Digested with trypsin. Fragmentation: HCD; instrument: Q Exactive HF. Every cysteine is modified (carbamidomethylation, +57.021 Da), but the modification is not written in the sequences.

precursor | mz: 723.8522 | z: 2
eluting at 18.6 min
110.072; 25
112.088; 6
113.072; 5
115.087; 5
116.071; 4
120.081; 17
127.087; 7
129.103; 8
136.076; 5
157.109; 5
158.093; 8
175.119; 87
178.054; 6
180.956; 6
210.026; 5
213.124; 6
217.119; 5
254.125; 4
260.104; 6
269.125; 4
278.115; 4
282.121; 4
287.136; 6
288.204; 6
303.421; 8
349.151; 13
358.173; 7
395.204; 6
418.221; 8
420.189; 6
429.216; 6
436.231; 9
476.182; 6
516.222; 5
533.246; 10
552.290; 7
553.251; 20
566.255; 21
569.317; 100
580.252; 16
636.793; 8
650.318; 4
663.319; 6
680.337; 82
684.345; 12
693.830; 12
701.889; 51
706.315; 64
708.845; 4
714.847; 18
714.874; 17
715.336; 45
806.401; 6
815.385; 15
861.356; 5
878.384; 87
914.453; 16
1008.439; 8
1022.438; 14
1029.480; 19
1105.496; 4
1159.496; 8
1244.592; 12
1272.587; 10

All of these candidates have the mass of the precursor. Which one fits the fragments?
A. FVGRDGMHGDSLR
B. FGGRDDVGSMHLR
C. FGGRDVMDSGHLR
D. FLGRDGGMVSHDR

Option C, FGGRDVMDSGHLR.

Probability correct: 99%
Ions assigned:
- 110.07: imm(H)
- 112.09: imm(R-NH3)
- 120.08: imm(F)
- 157.11: y1-H2O+
- 158.09: y1-NH3+
- 175.12: y1+
- 282.12: internal SGH
- 288.20: y2+
- 395.20: internal SGHL
- 418.22: b4+
- 516.22: b5-NH3+
- 533.25: b5+
- 552.29: y5-NH3+
- 569.32: y5+
- 580.25: b11++
- 636.79: b12++
- 650.32: y12++
- 684.35: y6+
- 714.85: precursor-H2O++
- 715.34: precursor-NH3++
- 815.39: y7+
- 861.36: b8-NH3+
- 878.38: b8+
- 914.45: y8+
- 1022.44: b10+
- 1029.48: y9+
- 1159.50: b11+
- 1244.59: a12+
- 1272.59: b12+